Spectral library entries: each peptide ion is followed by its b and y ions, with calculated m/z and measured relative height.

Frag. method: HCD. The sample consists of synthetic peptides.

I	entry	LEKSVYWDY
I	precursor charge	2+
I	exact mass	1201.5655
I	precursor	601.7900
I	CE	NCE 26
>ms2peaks
182.081   93.0% y1 | 243.134   32.0% b2 | 297.108   100.0% y2 | 371.229   5.0% b3 | 453.740   9.0% b7(2+)
458.261   7.0% b4 | 483.187   25.0% y3 | 511.253   46.0% b8(2+) | 557.329   26.0% b5 | 646.251   13.0% y4
720.393   58.0% b6 | 832.351   2.0% y6 | 906.472   55.0% b7 | 960.446   51.0% y7 | 1021.499   86.0% b8
1089.489   19.0% y8

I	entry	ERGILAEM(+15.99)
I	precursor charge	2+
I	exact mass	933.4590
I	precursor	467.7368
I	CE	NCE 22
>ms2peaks
166.053   100.0% y1 | 295.096   19.0% y2 | 366.133   12.0% y3 | 385.214   2.0% b7(2+) | 456.257   8.0% b4
479.217   4.0% y4 | 569.341   26.0% b5 | 640.378   37.0% b6 | 769.420   62.0% b7

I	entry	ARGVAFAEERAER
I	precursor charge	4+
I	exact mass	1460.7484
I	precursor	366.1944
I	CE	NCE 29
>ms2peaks
175.119   7.0% y1 | 228.146   3.0% b2 | 266.154   5.0% y4(2+) | 285.167   5.0% b3 | 330.675   22.0% y5(2+)
336.502   2.0% y8(3+) | 375.199   3.0% y3 | 384.235   21.0% b4 | 395.196   25.0% y6(2+) | 430.715   100.0% y7(2+)
455.272   36.0% b5 | 504.249   52.0% y8(2+) | 539.767   13.0% y9(2+) | 602.341   5.0% b6

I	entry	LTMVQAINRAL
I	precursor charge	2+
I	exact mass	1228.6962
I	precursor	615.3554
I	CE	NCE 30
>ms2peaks
132.102   6.0% y1 | 203.139   3.0% y2 | 215.139   31.0% b2 | 346.180   13.0% b3 | 359.240   5.0% y3
393.235   4.0% y7(2+) | 442.769   5.0% y8(2+) | 445.248   10.0% b4 | 473.283   23.0% y4 | 514.289   5.0% b9(2+)
586.367   32.0% y5 | 657.404   63.0% y6 | 785.463   100.0% y7 | 884.531   43.0% y8 | 1015.572   28.0% y9
1116.619   9.0% y10

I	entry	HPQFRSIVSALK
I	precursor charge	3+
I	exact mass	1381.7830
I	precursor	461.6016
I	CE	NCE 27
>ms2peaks
147.113   15.0% y1 | 235.119   5.0% b2 | 260.197   4.0% y2 | 418.266   2.0% y4 | 433.735   2.0% b7(2+)
483.269   1.0% b8(2+) | 510.814   2.0% y9(2+) | 517.334   2.0% y5 | 526.785   8.0% b9(2+) | 562.304   27.0% b10(2+)
574.843   6.0% y10(2+) | 618.846   14.0% b11(2+) | 623.369   100.0% y11(2+) | 1123.601   4.0% b10

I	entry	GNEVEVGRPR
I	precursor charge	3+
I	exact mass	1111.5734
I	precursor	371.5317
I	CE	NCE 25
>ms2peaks
172.072   11.0% b2 | 175.119   1.0% y1 | 243.151   5.0% y4(2+) | 272.172   4.0% y2 | 292.685   17.0% y5(2+)
301.114   2.0% b3 | 357.206   100.0% y6(2+) | 406.741   48.0% y7(2+) | 471.262   59.0% y8(2+) | 485.294   2.0% y4

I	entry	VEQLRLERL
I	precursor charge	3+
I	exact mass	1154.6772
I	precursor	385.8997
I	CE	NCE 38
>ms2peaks
132.102   12.5% y1 | 229.118   12.5% b2 | 288.203   37.5% y2 | 343.719   37.5% y5(2+) | 417.246   100.0% y3
464.290   46.9% y7(2+) | 528.812   75.0% y8(2+) | 530.330   65.6% y4

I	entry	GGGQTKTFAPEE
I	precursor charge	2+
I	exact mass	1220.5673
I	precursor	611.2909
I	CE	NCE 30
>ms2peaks
148.060   15.0% y1 | 172.072   1.0% b3 | 277.103   6.0% y2 | 300.130   4.0% b4 | 374.156   100.0% y3
401.178   5.0% b5 | 424.717   2.0% b9(2+) | 445.193   9.0% y4 | 473.243   4.0% b10(2+) | 529.273   5.0% b6
537.764   1.0% b11(2+) | 630.321   4.0% b7 | 777.389   9.0% b8 | 821.404   4.0% y7 | 848.426   68.0% b9
922.452   5.0% y8 | 1074.521   6.0% b11